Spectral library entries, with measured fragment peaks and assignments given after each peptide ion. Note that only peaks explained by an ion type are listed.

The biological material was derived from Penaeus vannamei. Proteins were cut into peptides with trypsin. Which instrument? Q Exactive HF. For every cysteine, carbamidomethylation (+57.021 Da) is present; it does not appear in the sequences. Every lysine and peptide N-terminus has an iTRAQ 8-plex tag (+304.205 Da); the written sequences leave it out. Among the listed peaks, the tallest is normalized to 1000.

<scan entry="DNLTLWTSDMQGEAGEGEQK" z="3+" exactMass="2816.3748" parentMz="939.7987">
<productMz>104.053 159.090 315.129 420.234 451.315 534.276 562.347 579.371 647.367 708.412 730.396 748.411 765.436 843.474 861.498 894.480 951.505 1022.531 1047.566 1148.616 1208.593 1350.661</productMz>
<ab>181 455 182 290 614 198 197 194 357 140 283 436 587 296 1000 152 503 280 410 131 275 267</ab>
<ion>"imm(M)" "imm(W)" "QGE internal" "b1" "y1" "b2" "y2-NH3" "y2" "b3" "y3" "b4-H2O" "b4" "y4" "b5-H2O" "b5" "y5" "y6" "y7" "b6" "b7" "y9" "b9"</ion>
</scan>
Estimated probability: 99%

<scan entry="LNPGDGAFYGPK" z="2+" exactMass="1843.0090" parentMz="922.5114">
<productMz>136.076 270.108 390.299 418.294 451.315 504.341 532.338 548.369 605.391 768.457 801.441 858.471 915.531 929.498 1043.583 1076.566 1239.628 1296.656 1312.681 1426.724</productMz>
<ab>102 64 135 839 311 164 1000 369 394 171 255 67 78 153 174 149 94 106 218 74</ab>
<ion>"imm(Y)" "PGD internal" "a1" "b1" "y1" "a2" "b2" "y2" "y3" "y4" "b5" "b6" "y5" "b7" "y7" "b8" "b9" "b10" "y10" "y11"</ion>
</scan>
Estimated probability: 99%

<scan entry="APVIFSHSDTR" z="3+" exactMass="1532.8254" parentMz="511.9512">
<productMz>110.071 158.092 175.118 276.165 305.209 308.146 376.245 478.221 572.366 615.278 685.451 702.313 849.385</productMz>
<ab>1000 83 471 540 189 95 755 122 351 104 106 184 220</ab>
<ion>"imm(H)" "y1-NH3" "y1" "y2" "intact tag" "y5++" "b1" "y4" "b3" "y5" "b4" "y6" "y7"</ion>
</scan>
Estimated probability: 99%

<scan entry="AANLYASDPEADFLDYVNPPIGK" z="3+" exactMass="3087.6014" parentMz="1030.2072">
<productMz>136.076 201.124 212.104 227.102 228.134 229.118 298.139 334.138 359.740 376.187 376.247 408.267 413.167 447.284 451.315 508.338 561.330 674.416 718.475 815.530 837.477 908.517 929.576 995.548 1110.573 1336.677 1522.734</productMz>
<ab>376 214 101 171 94 118 128 75 104 116 157 548 486 78 171 285 177 254 284 1000 308 258 262 154 741 74 105</ab>
<ion>"imm(Y)" "LD-CO internal" "NP internal" "PE internal" "NL internal" "LD internal" "PEA internal" "ADF internal" "y4++" "DFL internal" "b1" "y5++" "DPEA internal" "b2" "y1" "y2" "b3" "b4" "y4" "y5" "b5" "b6" "y6" "b7" "b8" "b10" "b12"</ion>
</scan>
Estimated probability: 99%

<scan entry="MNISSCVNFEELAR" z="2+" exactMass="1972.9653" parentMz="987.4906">
<productMz>175.119 246.156 359.240 408.256 436.251 488.282 550.293 635.384 663.379 764.395 878.444 977.509 978.493 978.979 997.474 1137.530 1224.568 1311.599 1424.678 1538.728</productMz>
<ab>799 136 340 262 992 341 1000 243 403 126 199 126 161 281 127 133 276 697 212 497</ab>
<ion>"y1" "y2" "y3" "a1" "b1" "y4" "b2" "a3" "b3" "y6" "y7" "y8" "precursor-H2O++" "precursor-NH3++" "b6" "y9" "y10" "y11" "y12" "y13"</ion>
</scan>
Estimated probability: 99%

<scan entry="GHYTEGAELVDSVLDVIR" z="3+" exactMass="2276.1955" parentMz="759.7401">
<productMz>102.055 110.072 136.076 175.119 201.087 215.139 243.134 250.149 258.108 271.176 284.124 288.119 288.203 302.135 328.187 331.680 362.232 373.199 382.204 387.271 415.219 437.721 446.726 466.231 471.295 475.236 499.291 501.750 510.755 566.271 575.276 615.383 631.818 634.361 662.355 714.450 745.393 763.401 801.483 892.445 898.495 916.510 949.460 1015.578 1020.503 1128.663 1149.545 1257.698 1262.630 1385.763</productMz>
<ab>41 41 166 157 34 34 38 120 38 35 35 50 45 36 40 120 115 146 177 238 34 99 165 127 84 683 315 56 503 125 1000 236 207 56 143 120 35 43 388 63 37 657 60 397 93 165 167 66 41 51</ab>
<ion>"imm(E)" "imm(H)" "imm(Y)" "y1" "AE internal" "EL-CO internal" "EL internal" "b2++" "EGA internal" "y2-NH3" "VDS-H2O internal" "TEG internal" "y2" "VDS internal" "LVD internal" "b3++" "b1" "b4-H2O++" "b4++" "y3" "LVDS internal" "b5-H2O++" "b5++" "b6-H2O++" "a2" "b6++" "b2" "b7-H2O++" "b7++" "b8-H2O++" "b8++" "y5" "b9++" "a3" "b3" "y6" "b4-H2O" "b4" "y7" "b5" "y8-H2O" "y8" "b6" "y9" "b7" "y10" "b8" "y11" "b9" "y13"</ion>
</scan>
Estimated probability: 99%